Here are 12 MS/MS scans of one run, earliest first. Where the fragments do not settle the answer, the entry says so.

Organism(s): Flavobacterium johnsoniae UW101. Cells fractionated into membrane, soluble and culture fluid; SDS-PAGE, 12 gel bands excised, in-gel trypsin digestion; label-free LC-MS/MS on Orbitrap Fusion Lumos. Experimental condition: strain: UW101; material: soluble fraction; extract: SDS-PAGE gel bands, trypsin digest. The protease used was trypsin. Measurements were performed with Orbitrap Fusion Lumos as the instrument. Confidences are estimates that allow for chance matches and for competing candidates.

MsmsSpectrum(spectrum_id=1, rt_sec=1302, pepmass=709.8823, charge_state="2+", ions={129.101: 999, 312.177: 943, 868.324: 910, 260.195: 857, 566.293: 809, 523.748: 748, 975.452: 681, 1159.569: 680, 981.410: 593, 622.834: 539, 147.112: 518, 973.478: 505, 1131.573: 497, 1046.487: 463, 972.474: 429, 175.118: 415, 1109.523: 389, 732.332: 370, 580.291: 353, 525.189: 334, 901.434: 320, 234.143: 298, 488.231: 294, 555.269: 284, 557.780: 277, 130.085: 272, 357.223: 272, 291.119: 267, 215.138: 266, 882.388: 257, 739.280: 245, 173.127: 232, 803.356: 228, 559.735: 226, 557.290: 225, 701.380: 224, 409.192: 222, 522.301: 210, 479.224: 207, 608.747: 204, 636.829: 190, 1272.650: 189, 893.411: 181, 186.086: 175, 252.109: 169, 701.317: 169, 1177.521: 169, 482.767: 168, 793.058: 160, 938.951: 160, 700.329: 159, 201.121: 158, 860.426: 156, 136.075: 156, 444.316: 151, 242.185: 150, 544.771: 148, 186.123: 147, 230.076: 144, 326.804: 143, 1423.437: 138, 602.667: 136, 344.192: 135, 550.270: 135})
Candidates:
#1 TVRPM(diox)DKDAILK: highly likely
Fragment matches:
- y1-H2O, 129.101
- y2, 260.195
- b9²⁺, 523.748
- b8, 975.452
- b10, 1159.569
- y1, 147.112
- a10, 1131.573
- b9, 1046.487
- b6, 732.332
- b10²⁺, 580.291
- b8²⁺, 488.231
- y1-NH3, 130.085
- b3, 357.223
- a2, 173.127
- b8-H2O²⁺, 479.224
- b11²⁺, 636.829
- b11, 1272.650
- b2, 201.121
- b7, 860.426
- y4, 444.316
- y2-H2O, 242.185

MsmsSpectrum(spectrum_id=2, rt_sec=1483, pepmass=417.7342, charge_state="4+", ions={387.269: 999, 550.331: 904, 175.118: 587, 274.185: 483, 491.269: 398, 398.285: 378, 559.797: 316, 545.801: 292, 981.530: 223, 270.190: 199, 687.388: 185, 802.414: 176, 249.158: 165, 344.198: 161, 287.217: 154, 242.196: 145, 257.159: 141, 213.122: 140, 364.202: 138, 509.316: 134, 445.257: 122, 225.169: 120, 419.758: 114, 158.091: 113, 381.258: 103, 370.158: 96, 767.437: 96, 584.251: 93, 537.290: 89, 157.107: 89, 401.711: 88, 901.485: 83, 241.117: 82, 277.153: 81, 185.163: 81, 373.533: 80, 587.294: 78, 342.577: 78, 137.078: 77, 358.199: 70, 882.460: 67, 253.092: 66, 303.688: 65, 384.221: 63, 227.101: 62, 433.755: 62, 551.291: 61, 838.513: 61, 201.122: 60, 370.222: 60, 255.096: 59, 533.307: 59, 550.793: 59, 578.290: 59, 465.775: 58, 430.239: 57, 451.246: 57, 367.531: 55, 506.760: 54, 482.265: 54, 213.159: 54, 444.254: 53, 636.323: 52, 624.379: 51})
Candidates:
#1 RIKPEE(me)VDHYIVR: more likely than not
#2 RIKPE(me)EVDHYIVR: less likely
Fragment matches (top candidate):
- y3, 387.269
- y4, 550.331
- y1, 175.118
- y2, 274.185
- b8²⁺, 491.269
- b3, 398.285
- b9²⁺, 559.797
- b8, 981.530
- b2, 270.190
- y5, 687.388
- y6, 802.414
- int. YI-CO, 249.158
- y5²⁺, 344.198
- a2, 242.196
- y2-NH3, 257.159
- y1-NH3, 158.091
- b3-NH3, 381.258
- int. PEE(me), 370.158
- b6, 767.437
- int. PEE(me)VD, 584.251
- y1-H2O, 157.107
- y6²⁺, 401.711
- y7, 901.485
- int. YI, 277.153
- int. IV-CO, 185.163
- b9³⁺, 373.533
- y9²⁺, 587.294
- int. DH, 253.092
- b5-H2O²⁺, 303.688
- b6²⁺, 384.221
- int. PE, 227.101
- b7²⁺, 433.755
- b9-H2O²⁺ 13C, 551.291
- y4-NH3, 533.307
- b9-H2O²⁺, 550.793
- y9-H2O²⁺, 578.290
- y7²⁺, 451.246
- b8-H2O²⁺, 482.265
- int. IV, 213.159
- b5, 624.379

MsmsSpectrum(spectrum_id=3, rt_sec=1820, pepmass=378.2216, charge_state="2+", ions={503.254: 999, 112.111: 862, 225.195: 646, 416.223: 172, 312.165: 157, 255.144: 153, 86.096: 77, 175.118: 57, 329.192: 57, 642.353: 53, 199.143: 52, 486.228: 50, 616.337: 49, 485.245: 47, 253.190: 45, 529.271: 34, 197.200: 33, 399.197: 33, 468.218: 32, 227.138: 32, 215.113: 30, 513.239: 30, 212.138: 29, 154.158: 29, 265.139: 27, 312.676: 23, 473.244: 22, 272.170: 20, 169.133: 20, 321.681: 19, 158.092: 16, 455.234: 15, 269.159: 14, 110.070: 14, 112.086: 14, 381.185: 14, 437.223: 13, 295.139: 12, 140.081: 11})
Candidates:
#1 (+26)-LLSSGPR: highly likely
Fragment matches:
- y5, 503.254
- a1, 112.111
- a2, 225.195
- y4, 416.223
- y3-NH3, 312.165
- y2-NH3, 255.144
- imm L/I, 86.096
- y1, 175.118
- y3, 329.192
- y5-NH3, 486.228
- y6, 616.337
- y5-H2O, 485.245
- b2, 253.190
- y4-NH3, 399.197
- y2, 272.170
- y1-NH3, 158.092
- imm R-NH3, 112.086

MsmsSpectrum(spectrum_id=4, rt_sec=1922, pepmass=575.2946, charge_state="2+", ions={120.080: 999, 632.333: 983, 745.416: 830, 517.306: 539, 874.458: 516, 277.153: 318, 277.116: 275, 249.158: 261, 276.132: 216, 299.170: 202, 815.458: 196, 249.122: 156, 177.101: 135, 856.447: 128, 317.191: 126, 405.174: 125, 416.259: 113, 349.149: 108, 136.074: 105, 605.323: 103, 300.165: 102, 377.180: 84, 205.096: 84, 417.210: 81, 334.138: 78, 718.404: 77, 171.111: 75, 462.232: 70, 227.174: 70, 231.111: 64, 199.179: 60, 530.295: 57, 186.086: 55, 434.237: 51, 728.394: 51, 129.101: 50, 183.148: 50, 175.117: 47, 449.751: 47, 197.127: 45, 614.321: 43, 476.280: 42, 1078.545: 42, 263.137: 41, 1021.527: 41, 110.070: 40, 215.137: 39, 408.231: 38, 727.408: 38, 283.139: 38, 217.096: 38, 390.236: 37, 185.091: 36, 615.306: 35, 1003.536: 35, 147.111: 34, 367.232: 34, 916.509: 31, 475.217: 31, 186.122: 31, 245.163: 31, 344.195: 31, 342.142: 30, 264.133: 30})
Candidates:
#1 AGFEIDTVNR(me2): more likely than not
Fragment matches:
- imm F, 120.080
- y5, 632.333
- y6, 745.416
- y4, 517.306
- y7, 874.458
- int. FE, 277.116
- b3, 276.132
- int. FE-CO, 249.122
- int. GF-CO, 177.101
- y7-H2O, 856.447
- y2, 317.191
- b4, 405.174
- y3, 416.259
- y2-NH3, 300.165
- a4, 377.180
- int. GF, 205.096
- int. GFE, 334.138
- y6-NH3, 728.394
- y5-H2O, 614.321
- y9, 1078.545
- y8, 1021.527
- y6-H2O, 727.408
- y5-NH3, 615.306
- y1-NH3, 186.122

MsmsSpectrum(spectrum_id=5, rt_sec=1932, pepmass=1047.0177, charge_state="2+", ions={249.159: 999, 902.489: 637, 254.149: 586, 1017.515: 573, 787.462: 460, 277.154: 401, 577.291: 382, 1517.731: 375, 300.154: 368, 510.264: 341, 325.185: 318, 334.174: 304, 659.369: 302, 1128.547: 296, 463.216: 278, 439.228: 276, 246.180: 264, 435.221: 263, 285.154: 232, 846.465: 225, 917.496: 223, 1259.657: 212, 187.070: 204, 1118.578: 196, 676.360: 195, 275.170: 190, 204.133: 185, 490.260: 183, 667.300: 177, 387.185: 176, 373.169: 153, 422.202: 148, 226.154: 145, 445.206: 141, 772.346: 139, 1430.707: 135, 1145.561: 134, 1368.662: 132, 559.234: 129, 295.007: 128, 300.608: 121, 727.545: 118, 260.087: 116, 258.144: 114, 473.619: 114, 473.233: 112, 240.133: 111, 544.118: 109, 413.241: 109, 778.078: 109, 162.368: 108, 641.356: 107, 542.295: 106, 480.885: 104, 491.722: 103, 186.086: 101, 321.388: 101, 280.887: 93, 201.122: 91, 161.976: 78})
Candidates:
#1 YIGELSGDLQN(deam)DKGNLEVK: almost certain
Fragment matches:
- a2, 249.159
- y8, 902.489
- y9, 1017.515
- y7, 787.462
- b2, 277.154
- y14, 1517.731
- int. IGE, 300.154
- b3, 334.174
- y6, 659.369
- y10-NH3, 1128.547
- b4, 463.216
- y2, 246.180
- a4, 435.221
- int. GNL, 285.154
- int. GE, 187.070
- int. GELS, 387.185
- int. LSGD, 373.169
- b4-H2O, 445.206
- y13, 1430.707
- int. SGD, 260.087
- int. LSG, 258.144
- int. LSG-H2O, 240.133
- y6-H2O, 641.356
- int. LS, 201.122

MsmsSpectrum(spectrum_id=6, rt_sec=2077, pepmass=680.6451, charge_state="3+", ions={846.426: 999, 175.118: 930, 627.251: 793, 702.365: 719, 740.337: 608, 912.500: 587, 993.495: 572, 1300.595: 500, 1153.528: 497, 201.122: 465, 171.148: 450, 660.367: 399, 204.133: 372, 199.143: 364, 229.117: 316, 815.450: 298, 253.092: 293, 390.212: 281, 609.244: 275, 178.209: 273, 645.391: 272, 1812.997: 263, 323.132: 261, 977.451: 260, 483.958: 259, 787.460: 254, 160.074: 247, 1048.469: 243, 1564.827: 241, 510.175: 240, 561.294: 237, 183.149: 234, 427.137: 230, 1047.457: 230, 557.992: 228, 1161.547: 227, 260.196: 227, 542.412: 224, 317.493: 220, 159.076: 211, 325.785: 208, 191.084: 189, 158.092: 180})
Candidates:
#1 (carb)-HDMTVIFC(cam)FGEELKDR: about even
Fragment matches:
- y7, 846.426
- y1, 175.118
- b5, 627.251
- b6, 740.337
- y8, 993.495
- y10, 1300.595
- y9, 1153.528
- int. TV, 201.122
- y5, 660.367
- b5-H2O, 609.244
- b4-H2O, 510.175
- b3, 427.137
- y1-NH3, 158.092

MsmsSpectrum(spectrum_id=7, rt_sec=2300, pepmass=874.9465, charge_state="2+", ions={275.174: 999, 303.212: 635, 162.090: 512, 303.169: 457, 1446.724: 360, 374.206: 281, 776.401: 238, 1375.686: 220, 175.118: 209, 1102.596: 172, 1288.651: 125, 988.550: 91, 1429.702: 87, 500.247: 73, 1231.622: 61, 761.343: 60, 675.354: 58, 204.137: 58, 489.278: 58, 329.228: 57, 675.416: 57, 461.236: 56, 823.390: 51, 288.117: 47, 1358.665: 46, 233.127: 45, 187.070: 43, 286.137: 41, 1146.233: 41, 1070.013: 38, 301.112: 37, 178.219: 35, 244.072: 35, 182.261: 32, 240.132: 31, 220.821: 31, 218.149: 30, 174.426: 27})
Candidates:
#1 (+26)-IYASGENLVTWADKR: more likely than not
Fragment matches:
- a2, 275.174
- y2, 303.212
- b2, 303.169
- y13, 1446.724
- b3, 374.206
- y6, 776.401
- y12, 1375.686
- y1, 175.118
- y9, 1102.596
- y11, 1288.651
- y8, 988.550
- y13-NH3, 1429.702
- b5-H2O, 500.247
- b7, 761.343
- y5, 675.354
- y4, 489.278
- b4, 461.236
- y12-NH3, 1358.665
- int. GE, 187.070
- int. GEN, 301.112

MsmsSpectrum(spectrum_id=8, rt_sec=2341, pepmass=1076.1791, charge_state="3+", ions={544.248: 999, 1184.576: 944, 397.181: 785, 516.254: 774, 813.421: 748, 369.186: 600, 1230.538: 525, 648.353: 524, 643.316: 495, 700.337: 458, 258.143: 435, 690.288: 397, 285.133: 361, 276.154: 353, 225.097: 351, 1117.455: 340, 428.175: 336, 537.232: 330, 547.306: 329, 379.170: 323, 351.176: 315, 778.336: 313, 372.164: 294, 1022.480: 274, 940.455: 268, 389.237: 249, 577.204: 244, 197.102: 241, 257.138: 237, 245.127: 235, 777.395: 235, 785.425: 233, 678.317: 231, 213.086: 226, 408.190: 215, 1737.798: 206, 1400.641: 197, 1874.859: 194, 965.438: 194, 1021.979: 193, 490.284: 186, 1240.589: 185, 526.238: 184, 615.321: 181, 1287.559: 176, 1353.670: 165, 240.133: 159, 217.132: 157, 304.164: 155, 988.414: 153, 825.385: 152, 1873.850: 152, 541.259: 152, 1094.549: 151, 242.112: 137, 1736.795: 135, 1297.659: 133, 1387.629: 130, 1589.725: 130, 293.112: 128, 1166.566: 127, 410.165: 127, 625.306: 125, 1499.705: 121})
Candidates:
#1 ATSHFVGLPDSQIHFM(diox)ELPFYETGTIEK: highly likely
Fragment matches:
- b5, 544.248
- y10, 1184.576
- b4, 397.181
- a5, 516.254
- b8, 813.421
- a4, 369.186
- y6, 648.353
- b6, 643.316
- b7, 700.337
- y2-H2O, 258.143
- int. HF, 285.133
- y2, 276.154
- int. SH, 225.097
- int. PDSQ, 428.175
- int. PFYE, 537.232
- y5, 547.306
- b4-H2O, 379.170
- int. SHF, 372.164
- b18²⁺ 13C, 1022.480
- y8, 940.455
- y3, 389.237
- int. HFM(diox)E, 577.204
- int. SH-CO, 197.102
- int. HF-CO, 257.138
- int. PF, 245.127
- y7, 777.395
- a8, 785.425
- int. PDSQIH, 678.317
- int. PD, 213.086
- int. PFY, 408.190
- y14 13C, 1737.798
- y15 13C, 1874.859
- b17²⁺, 965.438
- b18²⁺, 1021.979
- y4, 490.284
- b12, 1240.589
- b5-H2O, 526.238
- a6, 615.321
- b13, 1353.670
- int. PF-CO, 217.132
- int. FVG, 304.164
- y15, 1873.850
- int. PDSQI, 541.259
- b3-H2O, 242.112
- y14, 1736.795
- y11, 1297.659
- y13, 1589.725
- int. YE, 293.112
- y10-H2O, 1166.566
- b6-H2O, 625.306

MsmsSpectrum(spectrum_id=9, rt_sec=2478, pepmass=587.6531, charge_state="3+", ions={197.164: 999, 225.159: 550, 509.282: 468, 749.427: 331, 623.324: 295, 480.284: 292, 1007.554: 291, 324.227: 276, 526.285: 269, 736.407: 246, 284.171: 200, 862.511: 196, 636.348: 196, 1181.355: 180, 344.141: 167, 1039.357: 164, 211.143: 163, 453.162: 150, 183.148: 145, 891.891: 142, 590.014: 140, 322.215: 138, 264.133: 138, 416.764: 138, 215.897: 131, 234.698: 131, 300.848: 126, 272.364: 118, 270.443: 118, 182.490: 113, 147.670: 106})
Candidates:
#1 (+26)-VVVSDLDGTLLNPQHK: highly likely
Fragment matches:
- a2, 197.164
- b2, 225.159
- y4, 509.282
- y5, 623.324
- y9, 1007.554
- b3, 324.227
- b5, 526.285
- y6, 736.407
- y2, 284.171
- int. DLD, 344.141

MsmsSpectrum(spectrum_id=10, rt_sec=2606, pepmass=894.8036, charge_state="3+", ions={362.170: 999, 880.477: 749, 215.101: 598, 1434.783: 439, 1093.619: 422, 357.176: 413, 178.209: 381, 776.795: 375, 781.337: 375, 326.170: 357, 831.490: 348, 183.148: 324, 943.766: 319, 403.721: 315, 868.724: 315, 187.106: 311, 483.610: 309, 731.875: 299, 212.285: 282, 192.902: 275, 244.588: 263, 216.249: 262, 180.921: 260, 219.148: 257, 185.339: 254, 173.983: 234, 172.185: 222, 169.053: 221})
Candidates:
#1 DVFVLAYNPLDQNVYVSKNEILK picked at isotope +1: more likely than not
#2 DVFVLAYN(deam)PLDQNVYVSKNEILK: less likely
Fragment matches (top candidate):
- b3, 362.170
- y15²⁺, 880.477
- b2, 215.101
- y12, 1434.783
- y9, 1093.619
- int. LDQ, 357.176
- int. PLD, 326.170
- y7, 831.490
- a2, 187.106

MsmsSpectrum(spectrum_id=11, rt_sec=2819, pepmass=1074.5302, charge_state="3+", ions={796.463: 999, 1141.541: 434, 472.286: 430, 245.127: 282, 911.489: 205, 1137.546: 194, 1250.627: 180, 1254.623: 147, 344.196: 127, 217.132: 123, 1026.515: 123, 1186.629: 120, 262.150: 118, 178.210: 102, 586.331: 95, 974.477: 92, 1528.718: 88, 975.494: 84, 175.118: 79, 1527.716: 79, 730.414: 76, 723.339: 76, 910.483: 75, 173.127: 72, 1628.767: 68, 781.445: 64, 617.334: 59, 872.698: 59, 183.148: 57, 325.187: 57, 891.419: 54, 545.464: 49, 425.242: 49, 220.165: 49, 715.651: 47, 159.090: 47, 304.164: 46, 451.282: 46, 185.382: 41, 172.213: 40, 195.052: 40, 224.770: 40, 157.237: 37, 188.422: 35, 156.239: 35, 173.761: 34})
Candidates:
#1 KM(ox)VELLDEYIPFVTGSEIN(deam)DDPLNPISR: almost certain
Fragment matches:
- y7, 796.463
- y10, 1141.541
- y4, 472.286
- int. PF, 245.127
- y8, 911.489
- b9, 1137.546
- b10, 1250.627
- y11, 1254.623
- int. PFV, 344.196
- int. PF-CO, 217.132
- y9, 1026.515
- b10-CH4SO, 1186.629
- y2, 262.150
- y5, 586.331
- b8, 974.477
- y14 13C, 1528.718
- y1, 175.118
- y14, 1527.716
- b6, 730.414
- b8-CH4SO, 910.483
- y15, 1628.767
- b7-CH4SO, 781.445
- b5, 617.334
- int. PLN, 325.187

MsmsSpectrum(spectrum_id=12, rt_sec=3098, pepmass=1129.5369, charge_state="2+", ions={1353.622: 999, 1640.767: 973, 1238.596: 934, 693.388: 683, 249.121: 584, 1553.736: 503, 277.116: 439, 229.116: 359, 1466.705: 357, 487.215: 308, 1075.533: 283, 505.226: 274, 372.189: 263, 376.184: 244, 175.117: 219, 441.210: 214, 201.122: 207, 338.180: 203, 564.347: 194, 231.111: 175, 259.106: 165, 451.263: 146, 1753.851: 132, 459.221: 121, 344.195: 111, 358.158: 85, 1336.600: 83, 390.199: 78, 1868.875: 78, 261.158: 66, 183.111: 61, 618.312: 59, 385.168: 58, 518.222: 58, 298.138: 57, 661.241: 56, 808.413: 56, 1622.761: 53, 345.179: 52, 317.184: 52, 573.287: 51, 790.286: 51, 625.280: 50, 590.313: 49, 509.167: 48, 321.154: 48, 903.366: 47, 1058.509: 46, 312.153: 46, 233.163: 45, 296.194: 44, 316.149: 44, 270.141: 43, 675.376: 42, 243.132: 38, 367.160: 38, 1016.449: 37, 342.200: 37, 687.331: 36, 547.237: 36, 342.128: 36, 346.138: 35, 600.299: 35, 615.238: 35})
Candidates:
#1 EFLDISSIDYN(-nh3)GLDELIYR: more likely than not
Fragment matches:
- y11, 1353.622
- y14, 1640.767
- y10, 1238.596
- y5, 693.388
- a2, 249.121
- y13, 1553.736
- b2, 277.116
- int. LD, 229.116
- y12, 1466.705
- b4-H2O, 487.215
- y9, 1075.533
- b4, 505.226
- b3-H2O, 372.189
- int. FLD, 376.184
- y1, 175.117
- int. IS, 201.122
- y2, 338.180
- y4, 564.347
- b2-H2O, 259.106
- y3, 451.263
- y15, 1753.851
- int. LDE, 358.158
- y11-NH3, 1336.600
- b3, 390.199
- y16, 1868.875
- int. FL, 261.158
- int. IS-H2O, 183.111
- b5, 618.312
- int. DIS-H2O, 298.138
- y6, 808.413
- y14-H2O, 1622.761
- a5, 590.313
- y2-NH3, 321.154
- y9-NH3, 1058.509
- int. FL-CO, 233.163
- int. DIS, 316.149
- y5-H2O, 675.376
- int. EL, 243.132
- int. LDI, 342.200
- b6-H2O, 687.331
- b5-H2O, 600.299